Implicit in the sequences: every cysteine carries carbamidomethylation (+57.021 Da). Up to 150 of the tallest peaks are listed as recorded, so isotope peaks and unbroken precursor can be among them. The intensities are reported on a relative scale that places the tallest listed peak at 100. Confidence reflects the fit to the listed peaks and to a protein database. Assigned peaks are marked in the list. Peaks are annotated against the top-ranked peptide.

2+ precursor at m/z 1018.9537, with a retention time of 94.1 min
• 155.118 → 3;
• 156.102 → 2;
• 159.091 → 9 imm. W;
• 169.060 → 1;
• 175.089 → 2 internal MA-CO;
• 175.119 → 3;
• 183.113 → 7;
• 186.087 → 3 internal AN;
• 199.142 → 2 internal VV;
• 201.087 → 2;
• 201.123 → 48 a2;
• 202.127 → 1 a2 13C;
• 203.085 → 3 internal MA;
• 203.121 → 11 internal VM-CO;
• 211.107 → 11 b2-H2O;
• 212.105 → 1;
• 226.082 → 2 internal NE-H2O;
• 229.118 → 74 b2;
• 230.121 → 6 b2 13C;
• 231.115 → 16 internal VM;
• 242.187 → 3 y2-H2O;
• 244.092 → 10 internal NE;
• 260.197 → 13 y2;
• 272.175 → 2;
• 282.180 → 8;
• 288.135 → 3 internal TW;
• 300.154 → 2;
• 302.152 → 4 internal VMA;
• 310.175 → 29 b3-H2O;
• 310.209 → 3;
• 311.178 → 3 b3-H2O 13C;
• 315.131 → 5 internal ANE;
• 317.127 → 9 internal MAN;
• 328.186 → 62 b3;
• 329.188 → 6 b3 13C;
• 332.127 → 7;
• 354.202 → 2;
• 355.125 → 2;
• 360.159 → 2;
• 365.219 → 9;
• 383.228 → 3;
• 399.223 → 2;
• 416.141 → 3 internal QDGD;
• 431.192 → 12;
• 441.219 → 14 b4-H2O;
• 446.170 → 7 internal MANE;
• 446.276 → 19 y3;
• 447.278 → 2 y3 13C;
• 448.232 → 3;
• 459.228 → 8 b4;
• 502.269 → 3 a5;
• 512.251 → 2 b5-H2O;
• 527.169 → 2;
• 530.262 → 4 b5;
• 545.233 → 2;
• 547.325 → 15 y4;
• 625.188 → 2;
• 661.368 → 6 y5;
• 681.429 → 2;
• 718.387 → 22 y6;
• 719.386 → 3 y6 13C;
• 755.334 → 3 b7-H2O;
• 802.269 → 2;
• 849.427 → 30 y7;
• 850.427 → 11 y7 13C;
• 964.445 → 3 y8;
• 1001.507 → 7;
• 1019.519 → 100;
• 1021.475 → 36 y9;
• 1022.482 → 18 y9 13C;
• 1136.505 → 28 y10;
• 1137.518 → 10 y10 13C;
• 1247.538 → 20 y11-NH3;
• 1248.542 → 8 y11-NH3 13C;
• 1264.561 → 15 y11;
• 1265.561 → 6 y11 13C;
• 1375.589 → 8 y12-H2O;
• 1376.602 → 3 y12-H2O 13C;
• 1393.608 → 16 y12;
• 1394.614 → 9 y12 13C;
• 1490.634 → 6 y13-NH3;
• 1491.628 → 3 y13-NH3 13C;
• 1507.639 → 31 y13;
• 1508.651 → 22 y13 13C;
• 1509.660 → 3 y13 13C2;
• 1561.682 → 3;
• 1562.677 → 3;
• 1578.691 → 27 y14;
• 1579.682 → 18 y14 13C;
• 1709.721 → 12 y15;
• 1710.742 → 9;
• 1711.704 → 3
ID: EVVMANEQDGDMGNTWLK (confidence 0.99)
Chemical formula: C85H133N23O31S2
Theoretical neutral mass: 2035.8979 Da
Precursor error: -2.5 ppm
Intensity explained: 79%
Cleavages seen: 15 of 17
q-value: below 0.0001
From protein: Peptide/opine/nickel uptake family ABC transporter, periplasmic substrate-binding protein (SPO1543, Q5LT71)
Location: 185-202
Taxon: Ruegeria pomeroyi
Observed mass: 2035.893 Da
Order not shown by the fragments: E1-V2, L17-K18

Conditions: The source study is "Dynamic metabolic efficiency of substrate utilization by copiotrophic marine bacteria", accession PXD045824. Species listed for the study: Alteromonas macleodii and Ruegeria pomeroyi DSS-3. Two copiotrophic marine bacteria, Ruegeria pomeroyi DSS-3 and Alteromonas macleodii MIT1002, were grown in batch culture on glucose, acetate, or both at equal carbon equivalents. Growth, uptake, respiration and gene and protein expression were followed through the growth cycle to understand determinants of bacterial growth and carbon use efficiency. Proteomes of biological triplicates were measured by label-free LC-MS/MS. Sample conditions: strain: DSS-3; material: cells; medium: acetate. Proteolytic enzyme: trypsin. MS/MS acquired on Orbitrap Fusion.